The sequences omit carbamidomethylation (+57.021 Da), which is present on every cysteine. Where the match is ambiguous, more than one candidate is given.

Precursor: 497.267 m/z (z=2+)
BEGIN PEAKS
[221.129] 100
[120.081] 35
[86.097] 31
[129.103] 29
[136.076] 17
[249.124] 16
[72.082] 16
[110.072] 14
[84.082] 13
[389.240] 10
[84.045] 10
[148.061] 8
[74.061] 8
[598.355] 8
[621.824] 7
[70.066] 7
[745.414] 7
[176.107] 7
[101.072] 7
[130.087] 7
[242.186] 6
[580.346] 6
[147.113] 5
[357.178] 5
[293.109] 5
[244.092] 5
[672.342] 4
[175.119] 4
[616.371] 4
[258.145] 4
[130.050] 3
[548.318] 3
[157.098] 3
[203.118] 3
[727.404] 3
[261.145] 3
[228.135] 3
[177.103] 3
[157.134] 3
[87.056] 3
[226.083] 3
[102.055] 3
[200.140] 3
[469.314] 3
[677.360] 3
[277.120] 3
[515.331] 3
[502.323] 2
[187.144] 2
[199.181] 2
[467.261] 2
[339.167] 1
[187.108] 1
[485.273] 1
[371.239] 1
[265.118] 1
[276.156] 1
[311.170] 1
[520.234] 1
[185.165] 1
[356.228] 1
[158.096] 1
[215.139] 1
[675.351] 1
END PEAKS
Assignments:
* 74.061 = a1
* 84.045 = immonium E-H2O
* 84.082 = immonium K-NH3
* 86.097 = immonium L/I
* 87.056 = immonium N
* 102.055 = immonium E
* 120.081 = immonium F
* 130.050 = y1-H2O
* 148.061 = y1
* 200.140 = int(NL-CO)
* 221.129 = a2
* 226.083 = int(EN-H2O)
* 228.135 = int(NL)
* 242.186 = int(LK)
* 244.092 = int(EN)
* 249.124 = b2
* 261.145 = y2
* 277.120 = int(FE)
* 339.167 = int(ENL-H2O)
* 356.228 = int(NLK)
* 357.178 = int(ENL)
* 389.240 = y3
* 469.314 = int(NLKI)
* 485.273 = int(ENLK)
* 502.323 = y4
* 598.355 = y5-H2O
* 616.371 = y5
* 727.404 = y6-H2O
* 745.414 = y6
Leading candidate: TFENLKIE
Chance of being right: 0.99
Modified residues: none; Formula: C45H72N10O15; Intensity explained: 63%; Bond coverage: 6 of 7; Taxon: Helicobacter pylori; Precursor neutral mass: 992.519 Da

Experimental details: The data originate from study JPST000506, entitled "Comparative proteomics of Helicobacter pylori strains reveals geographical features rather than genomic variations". Experimental condition: organism: Helicobacter pylori. Digested with trypsin.